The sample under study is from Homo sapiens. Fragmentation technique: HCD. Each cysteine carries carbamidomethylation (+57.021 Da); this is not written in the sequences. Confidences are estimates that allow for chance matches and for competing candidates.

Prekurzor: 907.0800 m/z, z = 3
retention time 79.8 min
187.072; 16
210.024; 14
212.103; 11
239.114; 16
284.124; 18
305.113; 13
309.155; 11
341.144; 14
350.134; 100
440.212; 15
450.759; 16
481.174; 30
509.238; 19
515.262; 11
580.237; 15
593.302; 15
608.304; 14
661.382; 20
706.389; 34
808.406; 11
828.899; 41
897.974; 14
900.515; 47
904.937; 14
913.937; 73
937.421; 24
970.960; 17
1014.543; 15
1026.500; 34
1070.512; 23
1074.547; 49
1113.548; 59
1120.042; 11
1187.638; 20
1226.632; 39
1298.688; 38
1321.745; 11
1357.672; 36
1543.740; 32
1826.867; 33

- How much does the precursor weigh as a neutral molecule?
  2718.218 Da, obtained as 3 × (m/z − 1.00728).

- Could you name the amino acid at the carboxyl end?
  Lysine, K.

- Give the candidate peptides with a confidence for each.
  #1 DAYMVAQNPGEWMLSCQNLNHLK - very high, 99%

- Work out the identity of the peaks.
  187.072,b2
212.103,internal NP
284.124,internal PGE
350.134,b3
481.174,b4
904.937,y15-H2O 2+
913.937,y15 2+
970.960,y16 2+
1070.512,y18 2+
1113.548,y9
1120.042,y19 2+
1226.632,y10
1357.672,y11
1543.740,y12
1826.867,y15

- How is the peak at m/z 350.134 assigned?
  Ion b3 is the peak at m/z 350.134: the first 3 residues (DAY), charge 1+.